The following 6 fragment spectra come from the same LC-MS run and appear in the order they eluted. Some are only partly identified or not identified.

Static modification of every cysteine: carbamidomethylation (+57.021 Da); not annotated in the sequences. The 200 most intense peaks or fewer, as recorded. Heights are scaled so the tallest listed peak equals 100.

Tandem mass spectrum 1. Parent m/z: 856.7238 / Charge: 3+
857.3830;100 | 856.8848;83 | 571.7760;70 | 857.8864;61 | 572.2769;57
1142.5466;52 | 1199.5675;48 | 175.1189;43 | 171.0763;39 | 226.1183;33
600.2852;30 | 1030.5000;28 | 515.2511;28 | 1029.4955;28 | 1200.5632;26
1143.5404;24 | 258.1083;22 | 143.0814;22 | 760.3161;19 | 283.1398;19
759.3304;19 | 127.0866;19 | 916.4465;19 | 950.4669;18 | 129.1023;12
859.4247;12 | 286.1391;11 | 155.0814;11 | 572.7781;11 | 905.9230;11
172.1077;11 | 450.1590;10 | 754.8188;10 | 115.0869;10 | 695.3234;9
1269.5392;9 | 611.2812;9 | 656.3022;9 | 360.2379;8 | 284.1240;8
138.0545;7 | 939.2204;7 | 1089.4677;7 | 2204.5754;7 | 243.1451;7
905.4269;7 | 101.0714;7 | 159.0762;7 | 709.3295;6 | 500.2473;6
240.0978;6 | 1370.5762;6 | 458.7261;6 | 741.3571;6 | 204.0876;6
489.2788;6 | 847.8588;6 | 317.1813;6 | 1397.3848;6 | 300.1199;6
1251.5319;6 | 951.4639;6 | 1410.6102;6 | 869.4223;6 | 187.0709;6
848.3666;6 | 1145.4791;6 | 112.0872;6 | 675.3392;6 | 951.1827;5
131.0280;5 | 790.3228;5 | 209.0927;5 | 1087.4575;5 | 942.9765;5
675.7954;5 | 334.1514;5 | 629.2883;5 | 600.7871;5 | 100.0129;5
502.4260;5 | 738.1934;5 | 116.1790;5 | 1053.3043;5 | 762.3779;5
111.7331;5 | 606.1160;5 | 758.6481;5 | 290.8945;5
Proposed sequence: GESGNKGEP[Oxidation]GSAGPQGP[Oxidation]P[Oxidation]GPSGEEGKR
Match probability: 0.70
Close rivals: something else (prob. 0.30)
Ion assignments: 175.1189 -> y1 | 360.2379 -> y3 | 489.2788 -> y4 | 675.3392 -> y6 | 762.3779 -> y7 | 859.4247 -> y8 | 916.4465 -> y9 | 458.7261 -> y9++ | 1029.4955 -> y10 | 515.2511 -> y10++ | 1142.5466 -> y11 | 571.7760 -> y11++ | 1199.5675 -> y12 | 600.2852 -> y12++ | 741.3571 -> y15++ | 905.4269 -> y19++ | 187.0709 -> b2 | 759.3304 -> b8 | 1087.4575 -> b12 | 172.1077 -> y3-NH3++ | 159.0762 -> a2 | 127.0866 -> GP-CO internal | 143.0814 -> P[Oxidation]G-CO internal | 155.0814 -> GP internal | 171.0763 -> P[Oxidation]G internal | 226.1183 -> PQ internal | 240.0978 -> P[Oxidation]GS-H2O internal | 243.1451 -> NK internal | 258.1083 -> P[Oxidation]GS internal | 283.1398 -> GPQ internal | 284.1240 -> GP[Oxidation]P[Oxidation] internal | 300.1199 -> GEP[Oxidation] internal | 101.0714 -> imm(Q) | 112.0872 -> imm(R-NH3) | 572.2769 -> y11++ 13C | 572.7781 -> y11++ 13C2 | 600.7871 -> y12++ 13C | 905.9230 -> y19++ 13C | 1030.5000 -> y10 13C | 1143.5404 -> y11 13C | 1200.5632 -> y12 13C

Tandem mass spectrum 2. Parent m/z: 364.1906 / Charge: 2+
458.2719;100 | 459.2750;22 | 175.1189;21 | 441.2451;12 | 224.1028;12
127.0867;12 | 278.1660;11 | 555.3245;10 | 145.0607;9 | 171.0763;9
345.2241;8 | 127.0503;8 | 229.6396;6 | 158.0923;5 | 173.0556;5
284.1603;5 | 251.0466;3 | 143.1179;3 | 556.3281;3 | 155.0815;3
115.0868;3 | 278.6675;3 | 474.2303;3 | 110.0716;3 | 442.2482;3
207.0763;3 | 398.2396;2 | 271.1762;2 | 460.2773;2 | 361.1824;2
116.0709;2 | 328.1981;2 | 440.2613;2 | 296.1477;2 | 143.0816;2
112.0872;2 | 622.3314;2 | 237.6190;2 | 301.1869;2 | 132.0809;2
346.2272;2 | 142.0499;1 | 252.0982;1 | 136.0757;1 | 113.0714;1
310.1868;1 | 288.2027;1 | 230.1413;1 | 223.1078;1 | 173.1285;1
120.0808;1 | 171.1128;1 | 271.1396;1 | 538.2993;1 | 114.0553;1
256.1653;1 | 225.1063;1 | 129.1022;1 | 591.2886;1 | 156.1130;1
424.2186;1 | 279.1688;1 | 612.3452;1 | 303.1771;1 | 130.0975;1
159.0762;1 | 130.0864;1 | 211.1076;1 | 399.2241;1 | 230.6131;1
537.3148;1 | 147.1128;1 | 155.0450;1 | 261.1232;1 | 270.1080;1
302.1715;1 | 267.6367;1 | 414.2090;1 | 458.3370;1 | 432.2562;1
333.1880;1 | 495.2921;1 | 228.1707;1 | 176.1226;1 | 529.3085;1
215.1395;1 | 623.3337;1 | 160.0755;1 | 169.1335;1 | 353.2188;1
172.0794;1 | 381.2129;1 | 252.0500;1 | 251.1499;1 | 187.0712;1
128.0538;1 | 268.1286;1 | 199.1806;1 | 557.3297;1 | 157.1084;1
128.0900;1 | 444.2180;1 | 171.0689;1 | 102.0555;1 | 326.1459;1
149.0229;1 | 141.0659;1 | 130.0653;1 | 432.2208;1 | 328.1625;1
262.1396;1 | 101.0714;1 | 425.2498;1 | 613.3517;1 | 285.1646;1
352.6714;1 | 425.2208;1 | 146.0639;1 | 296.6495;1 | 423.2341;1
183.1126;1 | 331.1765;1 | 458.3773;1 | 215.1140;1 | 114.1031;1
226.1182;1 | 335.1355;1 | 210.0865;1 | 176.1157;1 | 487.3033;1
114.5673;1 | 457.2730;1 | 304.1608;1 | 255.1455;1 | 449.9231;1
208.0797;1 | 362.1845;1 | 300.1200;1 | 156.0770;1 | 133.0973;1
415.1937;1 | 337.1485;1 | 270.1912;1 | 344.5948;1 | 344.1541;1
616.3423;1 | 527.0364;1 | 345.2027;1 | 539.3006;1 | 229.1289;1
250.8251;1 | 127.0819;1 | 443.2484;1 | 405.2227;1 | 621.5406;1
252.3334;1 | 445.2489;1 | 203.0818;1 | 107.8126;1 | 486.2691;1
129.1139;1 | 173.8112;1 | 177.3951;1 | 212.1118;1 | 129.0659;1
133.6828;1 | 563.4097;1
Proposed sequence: DGPP[Oxidation]GLR
Match probability: 0.90
Protein match: Collagen alpha-1(V) chain (COL5A1, P20908); Residues: 1050-1056
Ion assignments: 175.1189 -> y1 | 288.2027 -> y2 | 345.2241 -> y3 | 458.2719 -> y4 | 229.6396 -> y4++ | 555.3245 -> y5 | 278.1660 -> y5++ | 612.3452 -> y6 | 173.0556 -> b2 | 270.1080 -> b3 | 157.1084 -> y1-H2O | 158.0923 -> y1-NH3 | 270.1912 -> y2-H2O | 271.1762 -> y2-NH3 | 328.1981 -> y3-NH3 | 440.2613 -> y4-H2O | 441.2451 -> y4-NH3 | 538.2993 -> y5-NH3 | 155.0450 -> b2-H2O | 252.0982 -> b3-H2O | 145.0607 -> a2 | 127.0867 -> GP-CO internal | 143.0816 -> P[Oxidation]G-CO internal | 143.1179 -> GL-CO internal | 155.0815 -> GP internal | 171.0763 -> P[Oxidation]G internal | 171.1128 -> GL internal | 183.1126 -> PP[Oxidation]-CO internal | 211.1076 -> PP[Oxidation] internal | 268.1286 -> GPP[Oxidation] internal | 284.1603 -> P[Oxidation]GL internal | 381.2129 -> PP[Oxidation]GL internal | 112.0872 -> imm(R-NH3) | 129.1139 -> imm(R) | 128.0900 -> GP-CO internal 13C | 146.0639 -> a2 13C | 172.0794 -> P[Oxidation]G internal 13C | 176.1226 -> y1 13C | 212.1118 -> PP[Oxidation] internal 13C | 230.1413 -> y4++ 13C | 278.6675 -> y5++ 13C | 279.1688 -> y5++ 13C2 | 285.1646 -> P[Oxidation]GL internal 13C | 346.2272 -> y3 13C | 442.2482 -> y4-NH3 13C | 443.2484 -> y4-NH3 13C2 | 459.2750 -> y4 13C | 460.2773 -> y4 13C2 | 539.3006 -> y5-NH3 13C | 556.3281 -> y5 13C | 557.3297 -> y5 13C2 | 613.3517 -> y6 13C

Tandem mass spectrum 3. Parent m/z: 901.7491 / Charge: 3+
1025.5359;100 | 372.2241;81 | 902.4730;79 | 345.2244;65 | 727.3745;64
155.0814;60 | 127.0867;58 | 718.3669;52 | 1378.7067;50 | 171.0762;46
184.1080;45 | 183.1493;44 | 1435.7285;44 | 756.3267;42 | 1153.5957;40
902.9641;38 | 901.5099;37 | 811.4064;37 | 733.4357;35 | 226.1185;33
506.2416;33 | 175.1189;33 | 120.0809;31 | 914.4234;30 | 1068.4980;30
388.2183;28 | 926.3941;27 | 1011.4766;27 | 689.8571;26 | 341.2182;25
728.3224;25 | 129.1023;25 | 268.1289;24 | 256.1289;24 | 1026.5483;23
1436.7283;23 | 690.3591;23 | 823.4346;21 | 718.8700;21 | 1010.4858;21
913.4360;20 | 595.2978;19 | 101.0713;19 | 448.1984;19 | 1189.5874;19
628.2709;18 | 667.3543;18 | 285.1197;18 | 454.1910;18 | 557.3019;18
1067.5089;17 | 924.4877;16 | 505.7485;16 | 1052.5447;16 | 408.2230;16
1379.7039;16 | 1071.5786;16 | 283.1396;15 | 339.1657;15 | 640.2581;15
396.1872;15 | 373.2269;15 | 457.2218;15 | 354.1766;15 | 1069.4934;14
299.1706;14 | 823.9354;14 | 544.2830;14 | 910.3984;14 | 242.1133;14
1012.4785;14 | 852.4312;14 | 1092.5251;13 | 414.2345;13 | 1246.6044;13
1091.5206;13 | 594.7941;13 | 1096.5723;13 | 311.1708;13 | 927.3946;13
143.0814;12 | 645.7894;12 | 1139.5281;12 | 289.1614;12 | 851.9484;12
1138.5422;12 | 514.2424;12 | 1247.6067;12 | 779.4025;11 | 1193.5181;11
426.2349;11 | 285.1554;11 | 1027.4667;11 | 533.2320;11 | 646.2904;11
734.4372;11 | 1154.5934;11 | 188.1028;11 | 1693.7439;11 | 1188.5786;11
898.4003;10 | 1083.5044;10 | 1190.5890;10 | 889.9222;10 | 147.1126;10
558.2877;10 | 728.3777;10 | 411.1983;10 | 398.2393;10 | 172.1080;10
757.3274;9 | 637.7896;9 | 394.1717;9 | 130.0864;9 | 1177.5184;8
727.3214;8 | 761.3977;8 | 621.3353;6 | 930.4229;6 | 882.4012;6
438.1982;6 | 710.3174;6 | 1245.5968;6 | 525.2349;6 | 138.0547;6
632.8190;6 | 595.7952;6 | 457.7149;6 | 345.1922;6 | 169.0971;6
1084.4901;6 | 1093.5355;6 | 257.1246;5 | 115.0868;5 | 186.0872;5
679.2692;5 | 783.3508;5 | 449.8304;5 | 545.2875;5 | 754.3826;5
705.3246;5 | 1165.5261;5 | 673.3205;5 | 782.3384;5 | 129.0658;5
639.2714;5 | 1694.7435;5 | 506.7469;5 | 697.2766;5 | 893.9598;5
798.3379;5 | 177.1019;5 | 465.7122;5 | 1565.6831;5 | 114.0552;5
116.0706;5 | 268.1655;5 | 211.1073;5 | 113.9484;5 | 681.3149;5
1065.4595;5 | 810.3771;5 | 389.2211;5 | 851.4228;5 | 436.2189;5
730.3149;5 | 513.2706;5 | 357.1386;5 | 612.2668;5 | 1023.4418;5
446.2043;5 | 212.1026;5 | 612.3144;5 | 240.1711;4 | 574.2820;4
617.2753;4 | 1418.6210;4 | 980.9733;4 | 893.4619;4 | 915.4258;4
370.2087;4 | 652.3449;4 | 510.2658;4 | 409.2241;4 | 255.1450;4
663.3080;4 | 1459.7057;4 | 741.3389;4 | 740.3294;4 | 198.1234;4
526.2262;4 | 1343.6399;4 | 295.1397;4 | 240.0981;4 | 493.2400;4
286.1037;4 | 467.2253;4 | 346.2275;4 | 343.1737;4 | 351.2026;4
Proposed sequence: GAP[Oxidation]GDRGEP[Oxidation]GPP[Oxidation]GPAGFAGPP[Oxidation]GADGQPGAK
Match probability: 0.25
Close rivals: something else (prob. 0.75)
Ion assignments: 147.1126 -> y1 | 372.2241 -> y4 | 557.3019 -> y6 | 913.4360 -> y10 | 457.2218 -> y10++ | 1010.4858 -> y11 | 505.7485 -> y11++ | 1067.5089 -> y12 | 1138.5422 -> y13 | 129.0658 -> b2 | 242.1133 -> b3 | 756.3267 -> b8 | 926.3941 -> b10 | 1023.4418 -> b11 | 1193.5181 -> b13 | 645.7894 -> b14++ | 1418.6210 -> b16 | 1565.6831 -> b17 | 783.3508 -> b17++ | 1693.7439 -> b19 | 129.1023 -> y1-H2O | 130.0864 -> y1-NH3 | 663.3080 -> y15-NH3++ | 1065.4595 -> b24-NH3++ | 101.0713 -> a2 | 898.4003 -> a10 | 1165.5261 -> a13 | 120.0809 -> imm(F) | 373.2269 -> y4 13C | 646.2904 -> b14++ 13C | 757.3274 -> b8 13C | 927.3946 -> b10 13C | 1694.7435 -> b19 13C

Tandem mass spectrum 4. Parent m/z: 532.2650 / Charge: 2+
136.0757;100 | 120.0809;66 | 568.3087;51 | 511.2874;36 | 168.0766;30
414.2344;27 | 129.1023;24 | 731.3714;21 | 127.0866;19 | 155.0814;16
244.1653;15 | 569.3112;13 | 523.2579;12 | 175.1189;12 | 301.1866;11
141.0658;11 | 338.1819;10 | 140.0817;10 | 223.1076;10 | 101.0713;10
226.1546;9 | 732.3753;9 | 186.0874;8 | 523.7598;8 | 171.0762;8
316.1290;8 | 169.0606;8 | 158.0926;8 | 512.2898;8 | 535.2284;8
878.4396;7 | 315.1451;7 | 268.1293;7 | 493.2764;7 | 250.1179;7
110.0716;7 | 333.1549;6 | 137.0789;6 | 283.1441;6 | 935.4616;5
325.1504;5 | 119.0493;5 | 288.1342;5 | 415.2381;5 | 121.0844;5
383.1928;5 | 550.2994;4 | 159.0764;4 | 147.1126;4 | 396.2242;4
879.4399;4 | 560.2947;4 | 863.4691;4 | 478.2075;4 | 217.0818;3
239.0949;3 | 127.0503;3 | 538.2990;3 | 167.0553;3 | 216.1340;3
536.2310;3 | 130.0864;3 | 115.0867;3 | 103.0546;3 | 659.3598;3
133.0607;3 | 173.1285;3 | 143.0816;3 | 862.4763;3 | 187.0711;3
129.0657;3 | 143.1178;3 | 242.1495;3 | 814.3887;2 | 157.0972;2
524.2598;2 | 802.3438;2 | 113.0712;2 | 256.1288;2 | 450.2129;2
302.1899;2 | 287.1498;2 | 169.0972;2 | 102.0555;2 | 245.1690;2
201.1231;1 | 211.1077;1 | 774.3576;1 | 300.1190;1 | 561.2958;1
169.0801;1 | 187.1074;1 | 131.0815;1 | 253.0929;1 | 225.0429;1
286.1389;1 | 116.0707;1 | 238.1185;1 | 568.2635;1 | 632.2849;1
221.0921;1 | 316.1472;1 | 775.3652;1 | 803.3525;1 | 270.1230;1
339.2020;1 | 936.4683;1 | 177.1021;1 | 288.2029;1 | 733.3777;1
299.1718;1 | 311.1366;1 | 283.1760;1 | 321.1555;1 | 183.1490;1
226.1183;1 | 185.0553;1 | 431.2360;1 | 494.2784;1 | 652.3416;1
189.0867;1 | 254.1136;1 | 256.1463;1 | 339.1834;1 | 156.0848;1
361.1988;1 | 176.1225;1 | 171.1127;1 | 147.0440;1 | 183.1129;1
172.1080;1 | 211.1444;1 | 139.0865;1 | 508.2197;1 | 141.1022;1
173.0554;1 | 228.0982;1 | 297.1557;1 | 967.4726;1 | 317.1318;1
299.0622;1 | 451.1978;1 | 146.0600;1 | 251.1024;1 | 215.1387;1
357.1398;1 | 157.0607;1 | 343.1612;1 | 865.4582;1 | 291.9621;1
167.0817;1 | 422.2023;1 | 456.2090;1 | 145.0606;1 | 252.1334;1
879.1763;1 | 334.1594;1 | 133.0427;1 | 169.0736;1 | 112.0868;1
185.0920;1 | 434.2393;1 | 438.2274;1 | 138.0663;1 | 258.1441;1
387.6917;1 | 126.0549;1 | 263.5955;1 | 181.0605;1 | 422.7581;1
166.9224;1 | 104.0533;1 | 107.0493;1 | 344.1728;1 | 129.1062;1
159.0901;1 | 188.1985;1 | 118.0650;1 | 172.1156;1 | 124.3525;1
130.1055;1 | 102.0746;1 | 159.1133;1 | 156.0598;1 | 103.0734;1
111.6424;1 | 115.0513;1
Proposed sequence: QGFYGPP[Oxidation]GPK
Match probability: 0.75
Close rivals: something else (prob. 0.25)
Ion assignments: 147.1126 -> y1 | 244.1653 -> y2 | 301.1866 -> y3 | 414.2344 -> y4 | 511.2874 -> y5 | 256.1463 -> y5++ | 568.3087 -> y6 | 731.3714 -> y7 | 878.4396 -> y8 | 935.4616 -> y9 | 186.0874 -> b2 | 333.1549 -> b3 | 129.1023 -> y1-H2O | 130.0864 -> y1-NH3 | 226.1546 -> y2-H2O | 283.1760 -> y3-H2O | 396.2242 -> y4-H2O | 168.0766 -> b2-H2O | 169.0606 -> b2-NH3 | 315.1451 -> b3-H2O | 316.1290 -> b3-NH3 | 478.2075 -> b4-H2O | 535.2284 -> b5-H2O | 632.2849 -> b6-H2O | 802.3438 -> b8-H2O | 101.0713 -> a1 | 158.0926 -> a2 | 523.2579 -> precursor-H2O++ | 127.0866 -> GP-CO internal | 143.0816 -> P[Oxidation]G-CO internal | 155.0814 -> GP internal | 171.0762 -> P[Oxidation]G internal | 183.1129 -> PP[Oxidation]-CO internal | 211.1077 -> PP[Oxidation] internal | 221.0921 -> YG internal | 268.1293 -> GPP[Oxidation] internal | 283.1441 -> FY-CO internal | 311.1366 -> FY internal | 325.1504 -> GPP[Oxidation]G internal | 120.0809 -> imm(F) | 136.0757 -> imm(Y) | 102.0746 -> a1 13C | 121.0844 -> imm(F) 13C | 130.1055 -> y1-H2O 13C | 137.0789 -> imm(Y) 13C | 156.0848 -> GP internal 13C | 169.0801 -> b2-H2O 13C | 245.1690 -> y2 13C | 302.1899 -> y3 13C | 316.1472 -> b3-H2O 13C | 317.1318 -> b3-NH3 13C | 334.1594 -> b3 13C | 415.2381 -> y4 13C | 512.2898 -> y5 13C | 523.7598 -> precursor-H2O++ 13C | 524.2598 -> precursor-H2O++ 13C2 | 536.2310 -> b5-H2O 13C | 569.3112 -> y6 13C | 732.3753 -> y7 13C | 733.3777 -> y7 13C2 | 803.3525 -> b8-H2O 13C | 879.4399 -> y8 13C | 936.4683 -> y9 13C

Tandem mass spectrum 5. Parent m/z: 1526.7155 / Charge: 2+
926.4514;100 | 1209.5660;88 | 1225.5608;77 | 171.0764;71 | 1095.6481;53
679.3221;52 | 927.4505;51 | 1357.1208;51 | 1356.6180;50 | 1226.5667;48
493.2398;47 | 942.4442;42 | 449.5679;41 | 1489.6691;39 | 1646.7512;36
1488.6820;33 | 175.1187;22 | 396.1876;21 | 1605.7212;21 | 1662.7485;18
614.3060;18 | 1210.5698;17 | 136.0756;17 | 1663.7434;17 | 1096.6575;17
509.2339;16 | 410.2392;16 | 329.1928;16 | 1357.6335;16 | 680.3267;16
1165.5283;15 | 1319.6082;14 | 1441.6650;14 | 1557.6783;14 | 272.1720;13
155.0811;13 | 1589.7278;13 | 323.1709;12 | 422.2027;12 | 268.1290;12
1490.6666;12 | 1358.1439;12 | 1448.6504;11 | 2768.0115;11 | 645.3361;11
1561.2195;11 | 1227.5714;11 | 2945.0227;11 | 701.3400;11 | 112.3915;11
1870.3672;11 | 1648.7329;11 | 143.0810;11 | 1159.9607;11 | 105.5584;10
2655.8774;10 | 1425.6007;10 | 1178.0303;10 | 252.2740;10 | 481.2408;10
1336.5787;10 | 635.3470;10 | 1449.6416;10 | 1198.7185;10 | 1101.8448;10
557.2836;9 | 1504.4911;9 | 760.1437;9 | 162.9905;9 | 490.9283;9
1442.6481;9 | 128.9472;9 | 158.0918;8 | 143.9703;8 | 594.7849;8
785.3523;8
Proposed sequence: GLP[Oxidation]GPP[Oxidation]GAP[Oxidation]GPQGFQGPPGEPGEPGASGPMGPR
Match probability: 0.15
Close rivals: GLP[Oxidation]GPP[Oxidation]GAPGPQGFQGPPGEPGEP[Oxidation]GASGPMGPR (prob. 0.10); GLP[Oxidation]GPP[Oxidation]GAPGPQGFQGPPGEP[Oxidation]GEPGASGPMGPR (prob. 0.05); GLP[Oxidation]GPP[Oxidation]GAPGPQGFQGPP[Oxidation]GEPGEPGASGPMGPR (prob. 0.05); something else (prob. 0.65)
Ion assignments for the leading candidate: 175.1187 -> y1 | 272.1720 -> y2 | 329.1928 -> y3 | 557.2836 -> y5 | 614.3060 -> y6 | 701.3400 -> y7 | 926.4514 -> y10 | 1209.5660 -> y13 | 1589.7278 -> y17 | 1646.7512 -> y18 | 1356.6180 -> y29++ | 1441.6650 -> y31++ | 158.0918 -> y1-NH3 | 1489.6691 -> y32-NH3++ | 323.1709 -> b4-H2O | 268.1290 -> P[Oxidation]GP internal | 396.1876 -> P[Oxidation]GPQ internal | 509.2339 -> P[Oxidation]GPP[Oxidation]GA internal | 927.4505 -> y10 13C | 1210.5698 -> y13 13C | 1357.1208 -> y29++ 13C | 1357.6335 -> y29++ 13C2 | 1358.1439 -> y29++ 13C3

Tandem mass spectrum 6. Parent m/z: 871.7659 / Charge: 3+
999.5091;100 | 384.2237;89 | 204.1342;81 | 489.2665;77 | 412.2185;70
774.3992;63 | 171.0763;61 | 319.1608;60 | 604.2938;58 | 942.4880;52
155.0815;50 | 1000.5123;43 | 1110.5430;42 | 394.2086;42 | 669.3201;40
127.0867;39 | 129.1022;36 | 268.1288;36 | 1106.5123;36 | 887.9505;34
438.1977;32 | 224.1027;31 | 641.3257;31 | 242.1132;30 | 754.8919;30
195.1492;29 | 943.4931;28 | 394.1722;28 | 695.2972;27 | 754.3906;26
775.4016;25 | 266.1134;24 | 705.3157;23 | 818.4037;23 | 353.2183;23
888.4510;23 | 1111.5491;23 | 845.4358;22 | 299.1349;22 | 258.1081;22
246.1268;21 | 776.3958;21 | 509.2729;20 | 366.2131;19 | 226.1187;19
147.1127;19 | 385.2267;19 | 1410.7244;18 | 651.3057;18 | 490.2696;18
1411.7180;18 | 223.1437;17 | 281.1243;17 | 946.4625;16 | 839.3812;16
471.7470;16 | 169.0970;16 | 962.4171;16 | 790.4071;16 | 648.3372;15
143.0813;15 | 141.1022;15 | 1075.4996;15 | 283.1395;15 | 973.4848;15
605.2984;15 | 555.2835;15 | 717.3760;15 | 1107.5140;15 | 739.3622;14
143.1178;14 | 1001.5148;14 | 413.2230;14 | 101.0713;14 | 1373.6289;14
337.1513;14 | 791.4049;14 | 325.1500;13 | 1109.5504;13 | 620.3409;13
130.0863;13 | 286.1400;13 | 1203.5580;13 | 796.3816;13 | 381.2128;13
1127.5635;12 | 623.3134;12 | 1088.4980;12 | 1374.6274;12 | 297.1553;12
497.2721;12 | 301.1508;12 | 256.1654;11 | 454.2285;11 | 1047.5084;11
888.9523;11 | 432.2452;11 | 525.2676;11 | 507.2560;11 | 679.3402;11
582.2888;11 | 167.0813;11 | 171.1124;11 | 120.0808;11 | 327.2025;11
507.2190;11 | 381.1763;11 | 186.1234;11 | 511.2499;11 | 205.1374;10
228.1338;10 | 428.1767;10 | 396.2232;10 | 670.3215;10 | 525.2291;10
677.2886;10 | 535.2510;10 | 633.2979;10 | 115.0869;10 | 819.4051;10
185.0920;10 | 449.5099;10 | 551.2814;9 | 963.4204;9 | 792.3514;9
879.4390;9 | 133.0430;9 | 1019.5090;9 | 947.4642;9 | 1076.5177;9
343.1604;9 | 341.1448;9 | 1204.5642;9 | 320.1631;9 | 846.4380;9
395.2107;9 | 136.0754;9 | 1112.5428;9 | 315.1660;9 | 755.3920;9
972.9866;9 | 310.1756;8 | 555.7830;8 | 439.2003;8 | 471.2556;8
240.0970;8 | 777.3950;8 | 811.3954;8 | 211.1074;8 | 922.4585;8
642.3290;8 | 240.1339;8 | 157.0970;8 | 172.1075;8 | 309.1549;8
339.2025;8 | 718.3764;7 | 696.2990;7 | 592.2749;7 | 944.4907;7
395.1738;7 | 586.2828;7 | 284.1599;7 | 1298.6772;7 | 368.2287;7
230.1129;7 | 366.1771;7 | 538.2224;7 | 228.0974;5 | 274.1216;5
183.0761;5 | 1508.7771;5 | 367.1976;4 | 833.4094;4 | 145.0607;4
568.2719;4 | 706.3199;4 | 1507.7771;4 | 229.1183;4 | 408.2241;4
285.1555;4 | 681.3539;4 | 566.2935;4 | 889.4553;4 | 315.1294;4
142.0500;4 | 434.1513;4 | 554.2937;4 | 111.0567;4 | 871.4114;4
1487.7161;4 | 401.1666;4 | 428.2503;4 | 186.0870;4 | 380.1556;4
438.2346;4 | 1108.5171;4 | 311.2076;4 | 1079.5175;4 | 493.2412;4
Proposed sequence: GPSGLP[Oxidation]GSP[Oxidation]GPP[Oxidation]GPP[Oxidation]GIQGPAGLDGLDGK
Match probability: 0.70
Close rivals: something else (prob. 0.30)
Ion assignments: 147.1127 -> y1 | 204.1342 -> y2 | 319.1608 -> y3 | 432.2452 -> y4 | 489.2665 -> y5 | 604.2938 -> y6 | 717.3760 -> y7 | 774.3992 -> y8 | 845.4358 -> y9 | 942.4880 -> y10 | 471.7470 -> y10++ | 999.5091 -> y11 | 1127.5635 -> y12 | 1410.7244 -> y15 | 1507.7771 -> y16 | 754.3906 -> y16++ | 887.9505 -> y19++ | 972.9866 -> y21++ | 155.0815 -> b2 | 242.1132 -> b3 | 299.1349 -> b4 | 412.2185 -> b5 | 525.2676 -> b6 | 582.2888 -> b7 | 669.3201 -> b8 | 839.3812 -> b10 | 1106.5123 -> b13 | 1203.5580 -> b14 | 1373.6289 -> b16 | 129.1022 -> y1-H2O | 130.0863 -> y1-NH3 | 186.1234 -> y2-H2O | 301.1508 -> y3-H2O | 471.2556 -> y5-H2O | 586.2828 -> y6-H2O | 1109.5504 -> y12-H2O | 1110.5430 -> y12-NH3 | 555.2835 -> y12-H2O++ | 879.4390 -> y19-NH3++ | 224.1027 -> b3-H2O | 281.1243 -> b4-H2O | 394.2086 -> b5-H2O | 507.2560 -> b6-H2O | 651.3057 -> b8-H2O | 1088.4980 -> b13-H2O | 127.0867 -> a2 | 384.2237 -> a5 | 497.2721 -> a6 | 554.2937 -> a7 | 641.3257 -> a8 | 811.3954 -> a10 | 141.1022 -> PA-CO internal | 143.0813 -> P[Oxidation]G-CO internal | 143.1178 -> GL-CO internal | 145.0607 -> SG internal | 157.0970 -> PS-CO internal | 167.0813 -> PS-H2O internal | 169.0970 -> PA internal | 171.0763 -> P[Oxidation]G internal | 171.1124 -> GL internal | 185.0920 -> PS internal | 186.0870 -> QG internal | 211.1074 -> PP[Oxidation] internal | 226.1187 -> GPA internal | 229.1183 -> LD internal | 240.0970 -> P[Oxidation]GS-H2O internal | 258.1081 -> P[Oxidation]GS internal | 268.1288 -> P[Oxidation]GP internal | 283.1395 -> QGP internal | 284.1599 -> GLP[Oxidation] internal | 286.1400 -> GLD internal | 315.1294 -> GSP[Oxidation]G internal | 325.1500 -> GPP[Oxidation]G internal | 339.2025 -> PAGL internal | 343.1604 -> GLDG internal | 381.1763 -> P[Oxidation]GPP[Oxidation] internal | 381.2128 -> PP[Oxidation]GI internal | 396.2232 -> IQGP internal | 401.1666 -> DGLD internal | 428.1767 -> P[Oxidation]GSP[Oxidation]G internal | 438.1977 -> P[Oxidation]GPP[Oxidation]G internal | 454.2285 -> PAGLD internal | 509.2729 -> PP[Oxidation]GIQ internal | 511.2499 -> PAGLDG internal | 525.2291 -> P[Oxidation]GSP[Oxidation]GP internal | 535.2510 -> P[Oxidation]GPP[Oxidation]GP internal | 551.2814 -> P[Oxidation]GPP[Oxidation]GI internal | 566.2935 -> PP[Oxidation]GIQG internal | 101.0713 -> imm(Q) | 205.1374 -> y2 13C | 320.1631 -> y3 13C | 385.2267 -> a5 13C | 395.2107 -> b5-H2O 13C | 413.2230 -> b5 13C | 439.2003 -> P[Oxidation]GPP[Oxidation]G internal 13C | 490.2696 -> y5 13C | 555.7830 -> y12-H2O++ 13C | 605.2984 -> y6 13C | 642.3290 -> a8 13C | 670.3215 -> b8 13C | 718.3764 -> y7 13C | 754.8919 -> y16++ 13C | 755.3920 -> y16++ 13C2 | 775.4016 -> y8 13C | 846.4380 -> y9 13C | 888.4510 -> y19++ 13C | 888.9523 -> y19++ 13C2 | 889.4553 -> y19++ 13C3 | 943.4931 -> y10 13C | 944.4907 -> y10 13C2 | 973.4848 -> y21++ 13C | 1000.5123 -> y11 13C | 1001.5148 -> y11 13C2 | 1107.5140 -> b13 13C | 1108.5171 -> b13 13C2 | 1111.5491 -> y12-NH3 13C | 1112.5428 -> y12-NH3 13C2 | 1204.5642 -> b14 13C | 1374.6274 -> b16 13C | 1411.7180 -> y15 13C | 1508.7771 -> y16 13C

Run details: The origin of the sample is Homo sapiens. Sample conditions: material: normal palmar fascia explant tissue; clinical group: normal (carpal tunnel surgery control). Proteins were proteolysed with trypsin. Recorded on Q Exactive.